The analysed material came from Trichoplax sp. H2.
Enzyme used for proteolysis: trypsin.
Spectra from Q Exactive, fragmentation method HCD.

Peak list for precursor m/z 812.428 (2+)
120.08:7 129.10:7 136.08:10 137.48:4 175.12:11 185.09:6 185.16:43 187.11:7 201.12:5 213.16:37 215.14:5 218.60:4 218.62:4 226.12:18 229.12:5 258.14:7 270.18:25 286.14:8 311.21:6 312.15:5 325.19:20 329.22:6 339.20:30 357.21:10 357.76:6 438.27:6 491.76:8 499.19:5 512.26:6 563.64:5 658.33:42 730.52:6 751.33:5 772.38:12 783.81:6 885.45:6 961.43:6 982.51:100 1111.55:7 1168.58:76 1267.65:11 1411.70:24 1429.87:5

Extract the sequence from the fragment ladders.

Since the precursor at m/z 812.428 has charge 2+, its neutral mass is 1622.841 Da.

In the y series, reading runs from the C-terminus and begins at water plus a proton (19.018):
y1 175.12: +156.10 = R
y? 658.33: +483.21 = an unresolved gap
y? 772.38: +114.05 = N
y? 885.45: +113.07 = L/I
y? 982.51: +97.06 = P
y? 1111.55: +129.04 = E
y? 1168.58: +57.03 = G
y? 1267.65: +99.07 = V
y? 1411.70: +144.05 = possibly G + S
The whole peptide (MH+) lies 212.15 above the last y ion, matching possibly L/I + V

b series (read from the N-terminus; start 1.007, a proton):
b2 213.16: +212.15 = possibly L/I + V
b3 270.18: +57.02 = G
b4 357.21: +87.03 = S

The steps fix {212.15}GSVGEPLN{483.21}R, where a mass stands for residues that they leave open. L is written for L/I.

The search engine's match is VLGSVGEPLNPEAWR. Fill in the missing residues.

212.15 Da is VL, whose residues add up to 212.152.
483.21 Da is PEAW, whose residues add up to 483.212.
Whole peptide: calculated 1622.842 Da, measured 1622.841.

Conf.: 0.99
Peak labels:
* 982.51 = y8
* 1168.58 = y10
* 185.16 = a2
* 658.33 = y5
* 213.16 = b2
* 339.20 = b4-18
* 270.18 = b3
* 1411.70 = y13
* 325.19 = int. PLN
* 772.38 = y6
* 1267.65 = y11
* 175.12 = y1
* 357.21 = b4
* 491.76 = y8^2
* 286.14 = int. VGE
* 187.11 = int. SV
* 1111.55 = y9
* 258.14 = int. LGS
* 885.45 = y7
* 329.22 = a4
* 438.27 = b5-18